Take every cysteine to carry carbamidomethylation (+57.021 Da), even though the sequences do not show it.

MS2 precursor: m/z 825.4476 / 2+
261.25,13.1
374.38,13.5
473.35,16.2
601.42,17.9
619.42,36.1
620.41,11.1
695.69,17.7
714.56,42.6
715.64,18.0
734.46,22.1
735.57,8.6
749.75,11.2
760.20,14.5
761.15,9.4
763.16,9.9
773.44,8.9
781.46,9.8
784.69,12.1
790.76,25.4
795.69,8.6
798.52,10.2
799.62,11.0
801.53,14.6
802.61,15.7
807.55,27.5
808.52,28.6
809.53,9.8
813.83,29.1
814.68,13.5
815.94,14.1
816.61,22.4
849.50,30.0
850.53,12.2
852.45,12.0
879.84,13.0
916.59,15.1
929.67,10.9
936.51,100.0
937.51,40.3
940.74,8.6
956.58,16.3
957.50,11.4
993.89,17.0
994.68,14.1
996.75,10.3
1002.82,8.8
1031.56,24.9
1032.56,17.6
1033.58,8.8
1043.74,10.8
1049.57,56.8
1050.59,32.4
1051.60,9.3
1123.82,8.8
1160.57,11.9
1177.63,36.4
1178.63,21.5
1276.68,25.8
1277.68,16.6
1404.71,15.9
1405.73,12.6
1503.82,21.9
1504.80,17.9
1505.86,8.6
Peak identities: 261.25 b2 | 374.38 b3 | 473.35 b4 | 601.42 b5 | 619.42 y5 | 620.41 y5 M+1 | 695.69 y12++ | 714.56 b6 | 715.64 b6 M+1 | 734.46 y6 | 735.57 y6 M+1 | 801.53 b7 | 816.61 prec-H2O++ | 849.50 y7 | 850.53 y7 M+1 | 916.59 b8 | 936.51 y8 | 937.51 y8 M+1 | 1031.56 b9 | 1049.57 y9 | 1050.59 y9 M+1 | 1160.57 y10-NH3 | 1177.63 y10 | 1178.63 y10 M+1 | 1276.68 y11 | 1277.68 y11 M+1 | 1404.71 b12 | 1405.73 b12 M+1 | 1503.82 b13 | 1504.80 b13 M+1
Possible identities:
- LFIVQLSDDPFEVK [0.90]
Mods: none
Formula: C78H120N16O23
Calculated mass: 1648.8712 Da
Bond coverage: 10 of 13
Neutral mass: 1648.881 Da

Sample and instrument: The material is from Magallana gigas. Recorded for this sample: material: gill mitochondria; extract: phosphoprotein-enriched mitochondrial proteins. Proteolysis was carried out with trypsin. MS2 resolution: low (0.5 m/z tolerance).